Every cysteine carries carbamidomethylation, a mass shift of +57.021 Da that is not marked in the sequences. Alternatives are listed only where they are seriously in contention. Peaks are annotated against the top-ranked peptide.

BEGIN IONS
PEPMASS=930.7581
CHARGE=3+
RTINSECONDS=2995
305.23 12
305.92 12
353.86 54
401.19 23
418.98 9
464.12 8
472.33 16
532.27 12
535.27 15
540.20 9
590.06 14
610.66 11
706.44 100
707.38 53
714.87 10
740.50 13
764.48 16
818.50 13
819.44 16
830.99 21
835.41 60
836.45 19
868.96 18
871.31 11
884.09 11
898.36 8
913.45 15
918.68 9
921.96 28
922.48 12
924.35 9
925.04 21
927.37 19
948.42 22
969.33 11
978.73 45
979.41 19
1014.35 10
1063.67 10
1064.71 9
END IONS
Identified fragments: 401.19: y3+ +IIR; 472.33: y4+ +A; 706.44: y6+ +PH; 353.86: y6++; 948.42: y8+ +LE; 1063.67: y9+ +D; 532.27: y9++; 590.06: y10++ +D; 740.50: y13++ +GDE; 1014.35: y18++; 830.99: y22+++; 868.96: y23+++ +N; 764.48: b7+; 921.96: b17++; 835.41: y7+ or b8+; 978.73: y17++ or b18++; 925.04: prec-H2O+++; 707.38: y6+ isotope
Match: VSNPDNHAPYSEGDEDDLEPHAIIR
Match probability: 90%
Other candidates: -
Molecular formula: C118H176N34O45 | Bonds covered: 10 of 24 | Observed mass: 2789.252 Da | Order not shown by the fragments: V1-S2, P4-H7, A8-E12, G13-E15, L18-E19, P20-H21, I23-R25

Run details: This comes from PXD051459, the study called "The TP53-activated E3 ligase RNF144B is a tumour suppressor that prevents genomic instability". The sample material stems from Mus musculus. Recorded for this sample: material: oncogene-expressing (E1A, HRas G12V) mouse embryonic fibroblasts; genotype: Rnf144b knockdown (shRNA); medium: DMEM with 10% FBS. enzyme=trypsin. The instrument was Orbitrap Eclipse, and the fragmentation method was HCD. Fragment tolerance: 0.5 m/z.